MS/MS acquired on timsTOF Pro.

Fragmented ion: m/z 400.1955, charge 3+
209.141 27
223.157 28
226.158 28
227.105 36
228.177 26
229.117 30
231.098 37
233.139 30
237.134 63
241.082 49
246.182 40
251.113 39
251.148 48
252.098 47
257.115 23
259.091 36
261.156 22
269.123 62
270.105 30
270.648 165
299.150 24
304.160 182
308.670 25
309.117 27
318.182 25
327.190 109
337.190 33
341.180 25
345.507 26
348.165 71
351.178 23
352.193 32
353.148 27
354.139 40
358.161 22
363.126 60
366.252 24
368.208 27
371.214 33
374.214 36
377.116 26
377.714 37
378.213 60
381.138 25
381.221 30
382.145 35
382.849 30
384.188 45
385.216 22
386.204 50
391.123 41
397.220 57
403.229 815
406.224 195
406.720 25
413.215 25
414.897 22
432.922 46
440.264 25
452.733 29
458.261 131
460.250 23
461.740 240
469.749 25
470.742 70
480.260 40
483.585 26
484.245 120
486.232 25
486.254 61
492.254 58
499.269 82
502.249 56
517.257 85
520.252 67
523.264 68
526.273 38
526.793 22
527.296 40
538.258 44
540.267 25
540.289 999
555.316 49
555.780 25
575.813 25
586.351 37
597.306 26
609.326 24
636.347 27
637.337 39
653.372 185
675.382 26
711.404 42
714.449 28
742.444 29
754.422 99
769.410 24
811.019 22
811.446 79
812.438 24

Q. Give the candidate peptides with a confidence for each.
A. EEEGTIHVER [confident]

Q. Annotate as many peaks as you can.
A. 209.141: int(HV-CO); 223.157: int(IH-CO); 229.117: int(VE); 231.098: a2; 237.134: int(HV); 241.082: b2-H2O; 251.148: int(IH); 259.091: b2; 270.648: y4 2+; 304.160: y2; 318.182: y5-H2O 2+; 327.190: y5 2+; 377.714: y6 2+; 385.216: y3-H2O; 386.204: y3-NH3; 397.220: y7-H2O 2+; 403.229: y3; 406.224: y7 2+; 461.740: y8-H2O 2+; 470.742: y8 2+; 523.264: y4-NH3; 540.289: y4; 636.347: y5-NH3; 653.372: y5; 754.422: y6; 811.446: y7